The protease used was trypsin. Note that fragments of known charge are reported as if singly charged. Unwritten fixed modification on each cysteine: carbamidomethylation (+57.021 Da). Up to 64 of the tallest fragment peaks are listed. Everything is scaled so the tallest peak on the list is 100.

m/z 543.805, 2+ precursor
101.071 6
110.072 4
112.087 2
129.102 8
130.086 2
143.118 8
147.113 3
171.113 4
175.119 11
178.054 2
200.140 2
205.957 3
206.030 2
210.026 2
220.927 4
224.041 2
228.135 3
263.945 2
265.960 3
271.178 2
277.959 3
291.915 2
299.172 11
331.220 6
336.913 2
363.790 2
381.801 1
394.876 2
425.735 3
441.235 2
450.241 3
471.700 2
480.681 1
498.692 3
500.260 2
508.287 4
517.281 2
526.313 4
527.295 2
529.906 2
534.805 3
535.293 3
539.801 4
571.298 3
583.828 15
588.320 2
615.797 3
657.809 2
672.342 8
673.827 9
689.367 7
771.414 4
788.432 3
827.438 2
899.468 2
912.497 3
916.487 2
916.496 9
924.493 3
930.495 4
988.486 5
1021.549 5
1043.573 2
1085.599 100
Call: AVQVTAGERR
Est. probability: 0.99
Also possible: none in contention
PTMs: none | Intensity explained: 32% | Cleavages seen: 8 of 9 | Order not shown by the fragments: G7-E8
Marked peaks: 101.07 is Q immonium | 112.09 is R-17 immonium | 143.12 is a2 | 171.11 is b2 | 175.12 is y1 | 271.18 is a3 | 299.17 is b3 | 331.22 is y2 | 450.24 is y8-17^2 | 500.26 is y4-17 | 508.29 is y9^2 | 517.28 is y4 | 534.81 is precursor-18^2 | 535.29 is precursor-17^2 | 571.30 is y5-17 | 588.32 is y5 | 672.34 is y6-17 | 689.37 is y6 | 771.41 is y7-17 | 788.43 is y7 | 899.47 is y8-17 | 912.50 is b9 | 916.50 is y8